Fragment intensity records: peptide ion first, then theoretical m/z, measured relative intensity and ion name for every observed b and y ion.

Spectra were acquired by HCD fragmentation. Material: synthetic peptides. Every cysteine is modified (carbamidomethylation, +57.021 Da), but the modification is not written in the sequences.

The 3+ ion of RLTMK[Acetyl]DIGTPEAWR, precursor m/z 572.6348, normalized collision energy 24
175.12(20) [y_1]
270.19(10) [b_2]
329.67(720) [y_5^2]
336.70(110) [b_5^2]
361.20(20) [y_2]
371.24(50) [b_3]
380.19(80) [y_6^2]
394.21(290) [b_6^2]
432.24(50) [y_3]
450.75(80) [b_7^2]
479.26(150) [b_8^2]
502.28(110) [b_4]
529.79(210) [b_9^2]
561.28(60) [y_4]
658.33(1000) [y_5]
672.39(160) [b_5]
759.38(150) [y_6]
787.41(930) [b_6]
816.40(590) [y_7]
900.50(260) [b_7]
929.48(40) [y_8]
957.52(220) [b_8]
1044.51(40) [y_9]
1058.57(220) [b_9]

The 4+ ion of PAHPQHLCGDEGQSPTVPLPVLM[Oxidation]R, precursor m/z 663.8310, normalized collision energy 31
169.10(12) [b_2]
175.12(83) [y_1]
306.16(119) [b_3]
316.18(262) [y_5^2]
372.73(24) [y_6^2]
421.25(107) [y_7^2]
435.24(36) [y_3]
470.79(24) [y_8^2]
471.22(12) [b_8^2]
505.55(48) [b_14^3]
531.27(36) [b_5]
534.31(24) [y_4]
557.25(107) [b_10^2]
571.59(12) [b_16^3]
621.77(95) [b_11^2]
631.36(762) [y_5]
650.28(107) [b_12^2]
668.33(60) [b_6]
714.31(500) [b_13^2]
744.44(36) [y_6]
757.83(571) [b_14^2]
781.41(107) [b_7]
841.50(1000) [y_7]
856.88(143) [b_16^2]
906.41(71) [b_17^2]
1113.49(48) [b_10]
1242.53(24) [b_11]
1427.61(24) [b_13]
1514.64(12) [b_14]

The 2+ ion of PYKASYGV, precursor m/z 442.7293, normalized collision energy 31
118.09(760) [y_1]
175.11(790) [y_2]
261.12(430) [b_2]
338.17(180) [y_3]
389.22(230) [b_3]
425.20(70) [y_4]
496.24(80) [y_5]
547.29(150) [b_5]
624.34(740) [y_6]
710.35(130) [b_6]
767.37(280) [b_7]
787.40(1000) [y_7]

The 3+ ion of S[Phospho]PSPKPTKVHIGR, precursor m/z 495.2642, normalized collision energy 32
175.12(180) [y_1]
232.14(240) [y_2]
241.65(830) [y_4^2]
265.06(140) [b_2]
291.18(330) [y_5^2]
345.22(570) [y_3]
352.09(60) [b_3]
355.23(80) [y_6^2]
405.75(40) [y_7^2]
454.28(850) [y_8^2]
482.28(1000) [y_4]
518.32(160) [y_9^2]
566.85(710) [y_10^2]
581.35(360) [y_5]
610.37(200) [y_11^2]
709.45(60) [y_6]
810.49(100) [y_7]
907.55(540) [y_8]

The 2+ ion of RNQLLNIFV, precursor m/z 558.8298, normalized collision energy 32
118.09(60) [y_1]
256.65(40) [b_4^2]
265.15(350) [y_2]
313.19(100) [b_5^2]
370.21(60) [b_6^2]
399.21(80) [b_3]
426.76(120) [b_7^2]
512.29(190) [b_4]
625.38(190) [b_5]
739.42(1000) [b_6]
852.51(750) [b_7]
999.57(110) [b_8]

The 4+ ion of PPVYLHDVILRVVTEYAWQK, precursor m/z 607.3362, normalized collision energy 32
147.11(320) [y_1]
275.17(170) [y_2]
294.18(70) [b_3]
354.20(240) [b_6^2]
411.71(630) [b_7^2]
457.24(140) [b_4]
461.25(340) [y_3]
501.30(20) [b_13^3]
517.79(20) [b_9^2]
532.29(110) [y_4]
534.98(30) [b_14^3]
570.33(400) [b_5]
578.00(70) [b_15^3]
619.67(150) [y_15^3]
632.35(70) [b_16^3]
656.03(20) [b_17^3]
657.37(100) [y_16^3]
695.35(140) [y_5]
696.89(140) [y_11^2]
701.91(30) [b_12^2]
707.39(30) [b_6]
711.72(150) [y_17^3]
744.74(120) [y_18^3]
751.45(90) [b_13^2]
753.43(380) [y_12^2]
777.09(1000) [y_19^3]
801.97(30) [b_14^2]
802.96(390) [y_13^2]
822.41(90) [b_7]
824.39(70) [y_6]
860.48(610) [y_14^2]
866.49(500) [b_15^2]
921.48(80) [b_8]
925.44(100) [y_7]
929.00(260) [y_15^2]
948.02(300) [b_16^2]
983.54(360) [b_17^2]
985.55(150) [y_16^2]
1067.08(200) [y_17^2]
1076.58(50) [b_18^2]

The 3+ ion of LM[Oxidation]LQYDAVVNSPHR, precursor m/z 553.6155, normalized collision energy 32
175.12(150) [y_1]
205.12(40) [y_3^2]
248.63(40) [y_4^2]
261.13(340) [b_2]
305.66(40) [y_5^2]
312.18(40) [y_2]
355.19(90) [y_6^2]
374.21(80) [b_3]
404.72(30) [y_7^2]
409.23(350) [y_3]
440.24(30) [y_8^2]
496.26(330) [y_4]
497.76(10) [y_9^2]
502.27(150) [b_4]
579.29(40) [y_10^2]
610.31(1000) [y_5]
643.32(20) [y_11^2]
665.33(50) [b_5]
699.86(30) [y_12^2]
709.37(830) [y_6]
773.38(20) [y_13^2]
780.36(120) [b_6]
808.44(160) [y_7]
851.40(190) [b_7]
879.48(100) [y_8]
950.47(70) [b_8]
994.51(90) [y_9]
1157.57(130) [y_10]

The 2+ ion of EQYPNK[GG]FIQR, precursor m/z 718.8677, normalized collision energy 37
175.12(160) [y_1]
258.11(360) [b_2]
303.18(130) [y_2]
403.24(10) [y_5^2]
416.26(110) [y_3]
421.17(20) [b_3]
460.26(20) [y_6^2]
508.79(240) [y_7^2]
563.33(250) [y_4]
590.32(30) [y_8^2]
805.47(170) [y_5]
919.51(240) [y_6]
1016.56(1000) [y_7]
1179.63(230) [y_8]